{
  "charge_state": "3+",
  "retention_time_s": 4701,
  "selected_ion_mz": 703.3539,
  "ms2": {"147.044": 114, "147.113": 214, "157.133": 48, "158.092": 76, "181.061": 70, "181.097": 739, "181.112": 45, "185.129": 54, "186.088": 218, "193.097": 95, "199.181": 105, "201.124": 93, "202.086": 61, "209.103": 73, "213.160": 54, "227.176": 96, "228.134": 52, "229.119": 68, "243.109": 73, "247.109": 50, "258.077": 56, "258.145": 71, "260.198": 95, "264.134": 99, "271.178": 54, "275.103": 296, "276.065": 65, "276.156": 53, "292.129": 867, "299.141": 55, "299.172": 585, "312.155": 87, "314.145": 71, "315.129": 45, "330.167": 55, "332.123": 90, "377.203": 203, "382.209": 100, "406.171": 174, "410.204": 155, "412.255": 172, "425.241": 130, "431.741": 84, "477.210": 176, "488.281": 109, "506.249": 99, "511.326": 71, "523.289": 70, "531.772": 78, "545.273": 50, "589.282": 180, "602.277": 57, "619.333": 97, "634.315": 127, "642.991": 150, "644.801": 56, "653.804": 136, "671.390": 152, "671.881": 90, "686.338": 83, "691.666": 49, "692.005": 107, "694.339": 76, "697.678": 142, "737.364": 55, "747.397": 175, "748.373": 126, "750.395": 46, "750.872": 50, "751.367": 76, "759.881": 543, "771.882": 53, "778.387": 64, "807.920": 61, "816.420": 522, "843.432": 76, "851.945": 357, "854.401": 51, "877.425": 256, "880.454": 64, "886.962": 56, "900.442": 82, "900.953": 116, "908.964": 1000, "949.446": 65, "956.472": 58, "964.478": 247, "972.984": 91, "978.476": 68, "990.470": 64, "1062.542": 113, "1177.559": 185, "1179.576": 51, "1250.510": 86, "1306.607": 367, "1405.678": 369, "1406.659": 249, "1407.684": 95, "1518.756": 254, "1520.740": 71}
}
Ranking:
#1 YQNAIIVEDK[+57.0215]EELETEK (85%)
Mods: carbamidomethylation on K10; Molecular formula: C91H146N22O35; Theoretical neutral mass: 2107.0321 Da; Error: +3.7 ppm; Explained intensity: 66%; Backbone bonds with an ion: 16 of 16; Protein: 5'-3' exoribonuclease 1 (XRN1, P22147); Protein positions: 485-501; Organism: Saccharomyces cerevisiae; Order not shown by the fragments: none
Interpreted peaks:
147.113,y1
157.133,int(AI-28)
158.092,int(NA-28)
185.129,int(AI)
186.088,int(NA)
199.181,int(II-28)
201.124,int(VE-28)
213.160,int(IV)
227.176,int(II)
229.119,int(VE)
243.109,int(QN)
258.145,y2-18
264.134,a2
275.103,b2-17
276.156,y2
292.129,b2
299.172,int(NAI)
314.145,int(QNA)
377.203,y3
406.171,b3
412.255,int(NAII)
477.210,b4
506.249,y4
531.772,y8^2
589.282,y9^2
619.333,y5
644.801,y10-18^2
653.804,y10^2
694.339,y11-18^2
697.678,p-17^3
748.373,y6
750.872,y12-18^2
751.367,y12-17^2
759.881,y12^2
807.920,y13-17^2
816.420,y13^2
843.432,y14-17^2
851.945,y14^2
877.425,y7
900.442,y15-17^2
908.964,y15^2
964.478,y16-17^2
972.984,y16^2
1062.542,y8
1177.559,y9
1306.607,y10
1405.678,y11
1518.756,y12

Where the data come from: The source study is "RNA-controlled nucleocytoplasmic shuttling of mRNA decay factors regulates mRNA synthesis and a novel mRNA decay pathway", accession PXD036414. The material is from Saccharomyces cerevisiae. FLAG-tagged Xrn1 interactome affinity purified from yeast, separated by SDS-PAGE, in-gel trypsin digestion, LC-MS/MS on Q Exactive. The sample: treatment: anti-FLAG pull-down (bait Xrn1-FLAG); extract: SDS-PAGE in-gel tryptic digest. Protein cleavage by trypsin. MS instrument: Q Exactive | fragmentation: HCD.